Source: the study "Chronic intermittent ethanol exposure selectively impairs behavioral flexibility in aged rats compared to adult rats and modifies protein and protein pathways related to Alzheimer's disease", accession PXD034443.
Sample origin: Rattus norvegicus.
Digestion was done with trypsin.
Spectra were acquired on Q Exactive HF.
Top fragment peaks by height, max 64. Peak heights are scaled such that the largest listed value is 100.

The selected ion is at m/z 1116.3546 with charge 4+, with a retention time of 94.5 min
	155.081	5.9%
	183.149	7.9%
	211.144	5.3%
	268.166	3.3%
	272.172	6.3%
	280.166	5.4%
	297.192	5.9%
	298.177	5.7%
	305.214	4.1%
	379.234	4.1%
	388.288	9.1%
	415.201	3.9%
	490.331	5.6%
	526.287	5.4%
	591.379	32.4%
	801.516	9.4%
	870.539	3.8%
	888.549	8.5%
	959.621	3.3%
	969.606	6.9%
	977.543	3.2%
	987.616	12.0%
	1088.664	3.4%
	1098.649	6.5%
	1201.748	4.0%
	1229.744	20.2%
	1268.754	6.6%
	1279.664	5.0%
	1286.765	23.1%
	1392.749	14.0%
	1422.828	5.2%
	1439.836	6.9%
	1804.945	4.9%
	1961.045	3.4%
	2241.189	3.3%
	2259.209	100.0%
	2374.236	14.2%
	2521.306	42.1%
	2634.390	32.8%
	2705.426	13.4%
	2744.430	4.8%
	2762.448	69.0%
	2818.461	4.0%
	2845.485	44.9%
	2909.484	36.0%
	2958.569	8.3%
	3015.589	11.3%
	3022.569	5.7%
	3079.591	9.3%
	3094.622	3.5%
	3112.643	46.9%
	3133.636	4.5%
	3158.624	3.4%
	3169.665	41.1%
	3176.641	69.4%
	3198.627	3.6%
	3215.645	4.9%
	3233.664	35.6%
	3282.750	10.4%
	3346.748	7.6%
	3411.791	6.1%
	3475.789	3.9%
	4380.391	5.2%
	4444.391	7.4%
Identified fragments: 272.172 y2; 977.543 y8; 1279.664 y11; 1392.749 y12; 1804.945 y16; 1961.045 y17; 2259.209 y20; 2374.236 y21; 2521.306 y22; 2634.390 y23; 2705.426 y24; 2762.448 y25; 2909.484 y26; 3022.569 y27; 3079.591 y28; 3176.641 y29; 3233.664 y30; 3346.748 y31; 3475.789 y32; 591.379 b3; 801.516 b5; 888.549 b6; 987.616 b7; 1229.744 b9; 1286.765 b10; 2241.189 y20-H2O; 2744.430 y25-H2O; 2845.485 y26-CH4SO; 2958.569 y27-CH4SO; 3015.589 y28-CH4SO; 3112.643 y29-CH4SO; 3158.624 y29-H2O; 3169.665 y30-CH4SO; 3215.645 y30-H2O; 3282.750 y31-CH4SO; 3411.791 y32-CH4SO; 870.539 b6-H2O; 969.606 b7-H2O; 1098.649 b8-H2O; 1268.754 b10-H2O; 1422.828 b12-H2O; 959.621 a7; 1201.748 a9; 155.081 internal GP; 183.149 internal PL-CO; 211.144 internal PL; 268.166 internal LGP; 280.166 internal PLS-H2O; 298.177 internal PLS; 415.201 internal PGIM[+15.9949]; 490.331 internal GK[+304.2071]; 526.287 internal PLSVE; 305.214 tag ion
Likeliest peptide: TGK[+304.2071]PLSVELGPGIM[+15.9949]GAIFDGIQRPLSDISSQTQSIYIPR, probability 60%; alternatively TGK[+304.2071]PLSVELGP[+15.9949]GIMGAIFDGIQRPLSDISSQTQSIYIPR, probability 35%
Source protein: V-type proton ATPase catalytic subunit A (Atp6v1a, A0A1W2Q641); Protein's organism: Rattus norvegicus; Observed mass: 4461.389 Da